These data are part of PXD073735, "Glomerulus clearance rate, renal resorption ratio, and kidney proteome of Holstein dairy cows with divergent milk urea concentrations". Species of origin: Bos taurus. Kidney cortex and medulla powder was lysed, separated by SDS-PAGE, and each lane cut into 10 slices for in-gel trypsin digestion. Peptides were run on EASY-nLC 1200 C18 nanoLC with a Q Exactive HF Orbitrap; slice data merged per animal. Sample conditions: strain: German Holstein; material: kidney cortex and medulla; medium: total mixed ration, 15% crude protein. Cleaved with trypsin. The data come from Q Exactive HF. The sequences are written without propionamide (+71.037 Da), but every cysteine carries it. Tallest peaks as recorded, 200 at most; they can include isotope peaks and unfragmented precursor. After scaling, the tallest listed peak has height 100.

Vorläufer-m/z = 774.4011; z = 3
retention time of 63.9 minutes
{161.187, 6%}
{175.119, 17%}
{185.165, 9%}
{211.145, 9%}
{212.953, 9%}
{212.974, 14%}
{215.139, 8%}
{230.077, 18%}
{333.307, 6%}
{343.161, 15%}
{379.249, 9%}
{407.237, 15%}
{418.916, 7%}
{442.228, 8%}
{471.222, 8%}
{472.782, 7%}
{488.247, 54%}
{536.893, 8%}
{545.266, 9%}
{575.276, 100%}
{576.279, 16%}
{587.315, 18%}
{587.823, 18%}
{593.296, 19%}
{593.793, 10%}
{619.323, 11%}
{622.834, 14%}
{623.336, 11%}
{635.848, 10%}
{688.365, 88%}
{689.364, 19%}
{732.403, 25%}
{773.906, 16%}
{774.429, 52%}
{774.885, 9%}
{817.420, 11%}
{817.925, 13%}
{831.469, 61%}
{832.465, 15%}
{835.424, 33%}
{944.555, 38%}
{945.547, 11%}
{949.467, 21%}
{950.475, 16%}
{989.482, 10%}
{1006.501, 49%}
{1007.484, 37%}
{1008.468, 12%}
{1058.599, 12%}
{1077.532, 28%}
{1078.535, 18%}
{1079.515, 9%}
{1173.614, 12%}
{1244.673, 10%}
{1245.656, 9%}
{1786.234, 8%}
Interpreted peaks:
mz,ion
175.12,y1
488.25,y4
575.28,y5
688.37,y6
835.42,y7
949.47,y8
1006.50,y9
1077.53,y10
407.24,b4
619.32,b6
732.40,b7
831.47,b8
944.56,b9
472.78,b9++
1058.60,b10
1173.61,b11
587.32,b11++
1244.67,b12
622.83,b12++
817.42,b16++
471.22,y4-NH3
989.48,y9-NH3
185.17,a2
230.08,internal NN[Deamidated]
343.16,internal INN[Deamidated]
442.23,internal VINN[Deamidated]
576.28,y5 M+1
623.34,b12++ M+1
689.36,y6 M+1
817.93,b16++ M+1
950.48,y8 M+1
1078.54,y10 M+1
Possible peptides:
#1 VIGHPDIVINN[Deamidated]AAGNFISPSER (0.90)
#2 VIGHPDIVIN[Deamidated]NAAGNFISPSER (0.05)
Modifications: deamidation on N11; Elemental formula: C102H161N29O33; Calculated mass: 2320.1812 Da; Mass error: +0.1 ppm; Backbone bonds with an ion: 15 of 21; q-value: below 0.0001; Source protein: 2,4-dienoyl-CoA reductase [(3E)-enoyl-CoA-producing], mitochondrial (DECR1, A0A3Q1LNW7); Neutral mass: 2320.181 Da; Order taken from the database: V1-H4, P5-D6, P19-E21